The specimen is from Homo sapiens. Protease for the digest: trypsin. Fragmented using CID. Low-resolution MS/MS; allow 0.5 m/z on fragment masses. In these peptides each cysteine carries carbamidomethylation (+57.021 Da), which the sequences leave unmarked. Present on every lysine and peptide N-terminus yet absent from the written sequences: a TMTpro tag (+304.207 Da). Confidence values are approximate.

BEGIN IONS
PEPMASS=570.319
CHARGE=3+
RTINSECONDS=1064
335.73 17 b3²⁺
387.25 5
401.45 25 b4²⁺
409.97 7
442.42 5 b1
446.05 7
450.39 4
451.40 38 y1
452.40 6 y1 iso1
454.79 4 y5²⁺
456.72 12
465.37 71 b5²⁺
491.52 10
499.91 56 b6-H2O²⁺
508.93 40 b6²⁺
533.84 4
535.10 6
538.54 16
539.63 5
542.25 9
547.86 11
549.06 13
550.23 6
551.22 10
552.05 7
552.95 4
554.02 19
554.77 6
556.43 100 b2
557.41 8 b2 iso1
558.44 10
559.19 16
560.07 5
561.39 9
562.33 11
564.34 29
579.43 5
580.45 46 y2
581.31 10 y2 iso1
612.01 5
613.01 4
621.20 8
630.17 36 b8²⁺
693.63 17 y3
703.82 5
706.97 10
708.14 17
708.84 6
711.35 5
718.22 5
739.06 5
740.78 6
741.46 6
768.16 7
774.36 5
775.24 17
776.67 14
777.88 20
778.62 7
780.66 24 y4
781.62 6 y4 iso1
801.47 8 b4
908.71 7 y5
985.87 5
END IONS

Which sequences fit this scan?
HNNMQSLEK
ID confidence: high, 99%

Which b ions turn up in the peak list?
b1, b2, b3, b4, b5, b6 and b8.

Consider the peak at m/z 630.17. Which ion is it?
That peak, m/z 630.17, is b8²⁺: the first 8 residues (HNNMQSLE), charge 2+.

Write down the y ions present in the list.
y1, y2, y3, y4 and y5.

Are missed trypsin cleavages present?
No, none.